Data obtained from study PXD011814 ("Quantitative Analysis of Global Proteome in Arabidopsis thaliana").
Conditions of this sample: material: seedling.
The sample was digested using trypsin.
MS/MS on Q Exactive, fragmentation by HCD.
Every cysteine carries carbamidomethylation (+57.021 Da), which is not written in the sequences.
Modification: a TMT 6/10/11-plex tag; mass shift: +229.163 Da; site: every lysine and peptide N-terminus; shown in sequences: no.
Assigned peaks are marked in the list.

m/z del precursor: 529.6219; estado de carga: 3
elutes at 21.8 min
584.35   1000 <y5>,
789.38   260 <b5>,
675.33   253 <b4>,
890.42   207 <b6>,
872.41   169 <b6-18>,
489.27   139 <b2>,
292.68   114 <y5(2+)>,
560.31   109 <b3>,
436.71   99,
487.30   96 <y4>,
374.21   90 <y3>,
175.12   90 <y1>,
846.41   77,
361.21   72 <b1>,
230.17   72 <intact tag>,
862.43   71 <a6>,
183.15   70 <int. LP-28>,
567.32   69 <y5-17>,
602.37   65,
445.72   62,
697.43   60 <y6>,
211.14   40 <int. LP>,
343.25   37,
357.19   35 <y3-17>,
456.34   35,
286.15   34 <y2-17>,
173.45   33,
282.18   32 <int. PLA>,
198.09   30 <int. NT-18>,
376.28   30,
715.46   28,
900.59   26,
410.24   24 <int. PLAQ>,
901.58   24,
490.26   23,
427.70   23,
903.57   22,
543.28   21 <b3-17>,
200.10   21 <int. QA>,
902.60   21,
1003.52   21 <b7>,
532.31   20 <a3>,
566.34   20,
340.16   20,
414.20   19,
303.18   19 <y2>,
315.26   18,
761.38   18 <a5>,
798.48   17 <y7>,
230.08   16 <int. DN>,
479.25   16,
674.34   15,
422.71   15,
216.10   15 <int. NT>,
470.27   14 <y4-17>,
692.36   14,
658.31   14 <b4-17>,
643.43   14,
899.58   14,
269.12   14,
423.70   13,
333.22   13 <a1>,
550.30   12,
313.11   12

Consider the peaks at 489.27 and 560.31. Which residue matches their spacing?
The residue mass of alanine (A) is 71.04, which matches the gap of 71.04.

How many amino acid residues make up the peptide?
It contains 12 residues.

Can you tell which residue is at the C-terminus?
Arginine, i.e. R.

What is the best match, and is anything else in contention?
MQADNTLPLAQR (99%)

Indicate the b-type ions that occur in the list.
b1, b2, b3, b4, b5, b6 and b7.

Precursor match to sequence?
Expected m/z 529.6222; deviation -0.7 ppm.

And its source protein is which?
Mitochondrial dicarboxylate/tricarboxylate transporter DTC (DTC, Q9C5M0), residues 133 to 144; it is shared, with other genes numbering 1.

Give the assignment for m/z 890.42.
The ion at m/z 890.42 is b6, corresponding to the first 6 residues (MQADNT), charge 1+.